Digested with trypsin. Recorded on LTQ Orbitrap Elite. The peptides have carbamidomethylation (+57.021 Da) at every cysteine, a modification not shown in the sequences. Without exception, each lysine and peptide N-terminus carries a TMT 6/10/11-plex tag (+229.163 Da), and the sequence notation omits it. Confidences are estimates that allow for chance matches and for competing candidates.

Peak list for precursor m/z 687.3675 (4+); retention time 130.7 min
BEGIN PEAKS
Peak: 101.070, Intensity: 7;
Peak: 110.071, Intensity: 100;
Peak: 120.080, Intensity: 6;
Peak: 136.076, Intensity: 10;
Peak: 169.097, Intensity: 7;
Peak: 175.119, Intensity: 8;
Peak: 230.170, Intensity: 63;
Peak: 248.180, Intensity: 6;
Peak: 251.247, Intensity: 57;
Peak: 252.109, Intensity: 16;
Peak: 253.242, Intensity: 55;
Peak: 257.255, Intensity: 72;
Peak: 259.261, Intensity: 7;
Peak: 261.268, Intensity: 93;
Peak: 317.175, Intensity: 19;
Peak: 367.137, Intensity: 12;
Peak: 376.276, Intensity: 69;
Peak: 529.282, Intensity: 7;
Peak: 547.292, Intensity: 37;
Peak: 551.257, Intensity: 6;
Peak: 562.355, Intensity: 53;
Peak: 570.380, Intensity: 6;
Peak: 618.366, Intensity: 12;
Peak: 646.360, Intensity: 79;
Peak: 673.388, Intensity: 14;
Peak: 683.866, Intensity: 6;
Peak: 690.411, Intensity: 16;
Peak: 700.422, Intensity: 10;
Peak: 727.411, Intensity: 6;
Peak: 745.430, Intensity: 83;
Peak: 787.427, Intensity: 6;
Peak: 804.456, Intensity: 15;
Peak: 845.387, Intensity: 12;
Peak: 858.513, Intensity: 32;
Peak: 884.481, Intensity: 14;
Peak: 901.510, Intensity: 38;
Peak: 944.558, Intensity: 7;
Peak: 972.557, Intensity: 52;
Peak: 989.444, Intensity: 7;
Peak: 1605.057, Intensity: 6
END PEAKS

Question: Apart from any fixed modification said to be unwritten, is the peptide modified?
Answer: No modification to report.

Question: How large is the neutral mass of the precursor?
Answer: Evaluating 4 × (m/z − 1.00728) gives 2745.441 Da.

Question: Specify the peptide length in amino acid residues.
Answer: It contains 19 residues.

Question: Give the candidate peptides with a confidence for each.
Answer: DTTVVINHWALHNDPNQWK (99%)

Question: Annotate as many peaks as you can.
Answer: 101.070: imm. Q | 110.071: imm. H | 230.170: whole tag | 252.109: internal NH | 367.137: internal HND | 376.276: y1 | 529.282: b3-H2O | 547.292: b3 | 562.355: y2 | 618.366: a4 | 646.360: b4 | 673.388: y3-NH3 | 683.866: b10²⁺ | 690.411: y3 | 727.411: b5-H2O | 745.430: b5 | 787.427: y4-NH3 | 804.456: y4 | 858.513: b6 | 884.481: y5-NH3 | 901.510: y5 | 944.558: a7 | 972.557: b7

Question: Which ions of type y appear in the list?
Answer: y1, y2, y3, y4 and y5.